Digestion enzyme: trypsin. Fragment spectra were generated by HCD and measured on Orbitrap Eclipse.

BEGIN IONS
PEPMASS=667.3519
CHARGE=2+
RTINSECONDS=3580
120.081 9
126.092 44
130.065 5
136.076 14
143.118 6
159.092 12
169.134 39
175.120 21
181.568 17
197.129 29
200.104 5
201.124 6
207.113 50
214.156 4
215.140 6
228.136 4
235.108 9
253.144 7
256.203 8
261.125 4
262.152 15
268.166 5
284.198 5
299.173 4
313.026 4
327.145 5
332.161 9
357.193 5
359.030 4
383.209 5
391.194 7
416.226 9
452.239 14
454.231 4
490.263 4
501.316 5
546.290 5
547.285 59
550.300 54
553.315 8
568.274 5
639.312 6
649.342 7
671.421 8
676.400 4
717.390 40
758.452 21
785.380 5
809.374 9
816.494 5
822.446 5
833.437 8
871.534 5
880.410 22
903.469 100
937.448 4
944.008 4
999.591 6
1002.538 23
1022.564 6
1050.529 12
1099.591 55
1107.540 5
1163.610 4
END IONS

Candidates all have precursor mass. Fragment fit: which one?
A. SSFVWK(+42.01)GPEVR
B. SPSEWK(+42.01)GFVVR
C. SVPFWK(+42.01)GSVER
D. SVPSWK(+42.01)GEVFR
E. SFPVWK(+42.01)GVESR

Selected: E, SFPVWK(+42.01)GVESR. Matched b and y ions by option: 1 for A, 1 for B, 7 for C, 3 for D and 13 for E.

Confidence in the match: firm
Peak annotations:
903.469  y7+
547.285  y5+
1099.591  y9+
550.300  y9++
207.113  a2+
126.092  imm. K(ac)-NH3
717.390  y6+
169.134  internal PV-CO
197.129  internal PV
1002.538  y8+
175.120  y1+
262.152  y2+
452.239  y7++
159.092  imm. W
235.108  b2+
332.161  b3+
120.081  imm. F
553.315  internal PVWK(+42.01)
391.194  y3+
143.118  imm. K(ac)
357.193  internal WK(+42.01)
383.209  internal PVW
228.136  internal K(+42.01)G
490.263  y4+